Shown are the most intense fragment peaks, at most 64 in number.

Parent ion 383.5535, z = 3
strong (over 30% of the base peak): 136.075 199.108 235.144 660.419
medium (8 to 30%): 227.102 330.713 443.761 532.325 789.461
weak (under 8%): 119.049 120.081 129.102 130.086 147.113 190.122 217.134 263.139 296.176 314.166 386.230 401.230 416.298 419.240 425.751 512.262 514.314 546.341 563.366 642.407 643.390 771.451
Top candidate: YVPEPFRIK
Confidence: 0.99
PTMs: none
Elemental formula: C56H85N13O13
Error: -0.3 ppm
Explained intensity: 93%
Protein: Tryptophanase (ABID13_005285, A0A3E2VBV3)
Protein positions: 5-13
Organism: Enterocloster citroniae
Identified fragments:
120.081 immonium F
129.102 y1-H2O
130.086 y1-NH3
136.075 immonium Y
147.113 y1
199.108 PE-CO internal
227.102 PE internal
235.144 a2
263.139 b2
296.176 y7+++
330.713 y5++
386.230 y6-H2O++
401.230 PFR internal
416.298 y3
443.761 y7++
514.314 PFRI internal
546.341 y4-NH3
563.366 y4
643.390 y5-NH3
660.419 y5
771.451 y6-H2O
789.461 y6

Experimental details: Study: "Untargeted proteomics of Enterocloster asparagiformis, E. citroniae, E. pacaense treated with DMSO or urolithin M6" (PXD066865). Experimental condition: material: cell lysate; treatment: vehicle (DMSO); time: 4 h. The digesting enzyme was trypsin. Note that the instrument was Orbitrap Fusion.